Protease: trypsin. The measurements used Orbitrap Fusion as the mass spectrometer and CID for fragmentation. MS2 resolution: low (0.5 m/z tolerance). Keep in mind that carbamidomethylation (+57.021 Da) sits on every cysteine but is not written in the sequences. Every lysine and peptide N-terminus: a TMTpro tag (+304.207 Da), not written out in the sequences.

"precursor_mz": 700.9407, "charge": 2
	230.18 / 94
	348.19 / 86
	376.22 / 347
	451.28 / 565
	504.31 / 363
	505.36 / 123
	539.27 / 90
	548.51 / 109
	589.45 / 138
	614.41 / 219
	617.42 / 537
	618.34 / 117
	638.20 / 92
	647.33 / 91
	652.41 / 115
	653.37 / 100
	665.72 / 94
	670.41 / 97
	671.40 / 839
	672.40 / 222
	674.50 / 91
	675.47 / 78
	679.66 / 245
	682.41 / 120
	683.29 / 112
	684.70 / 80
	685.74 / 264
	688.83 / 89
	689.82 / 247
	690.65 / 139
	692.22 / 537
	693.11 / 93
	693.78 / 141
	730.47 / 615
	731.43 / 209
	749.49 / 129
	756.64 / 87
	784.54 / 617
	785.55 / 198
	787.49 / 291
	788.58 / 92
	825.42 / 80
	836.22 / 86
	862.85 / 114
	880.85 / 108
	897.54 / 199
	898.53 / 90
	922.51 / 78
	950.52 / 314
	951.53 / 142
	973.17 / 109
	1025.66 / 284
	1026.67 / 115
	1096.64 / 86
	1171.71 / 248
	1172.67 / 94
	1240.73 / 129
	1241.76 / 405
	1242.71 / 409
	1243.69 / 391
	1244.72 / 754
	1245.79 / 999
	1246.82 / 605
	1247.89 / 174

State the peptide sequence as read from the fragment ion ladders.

Since the precursor at m/z 700.9407 has charge 2+, its neutral mass is 1399.867 Da.

Start at 19.018 (water plus a proton) and follow the y series from the C-terminus:
y1 451.28: +432.26 = K(+304.21)
y2 614.41: +163.13 = Y
y3 671.40: +56.99 = G
y4 784.54: +113.14 = L/I
y5 897.54: +113.00 = L/I
y6 1025.66: +128.12 = Q
Gap from the last y ion to MH+: 375.21 = A with the terminal +304.21

b series read N-terminus first; origin at a proton (1.007):
b1 376.22: +375.21 = A with the terminal +304.21
b2 504.31: +128.09 = Q
b3 617.42: +113.11 = L/I
b4 730.47: +113.05 = L/I
b5 787.49: +57.02 = G
b6 950.52: +163.03 = Y
The gap from the last b ion to the whole peptide (MH+, less water) is 432.34, which corresponds to K(+304.21)

The matched peptide reads AQILGYK and has a calculated mass of 1399.868 Da. Telling L from I takes more than these masses.

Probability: 99%
Labelled peaks:
y1+	451.28
y2+	614.41
y3+	671.40
y4+	784.54
y5+	897.54
y6+	1025.66
b1+	376.22
b2+	504.31
b3+	617.42
b4+	730.47
b5+	787.49
b6+	950.52
a1+	348.19
a3+	589.45
a6+	922.51
precursor-H2O++	692.22
b2+ isotope	505.36
b3+ isotope	618.34
y3+ isotope	672.40
b4+ isotope	731.43
y4+ isotope	785.55
b5+ isotope	788.58
y5+ isotope	898.53
b6+ isotope	951.53
y6+ isotope	1026.67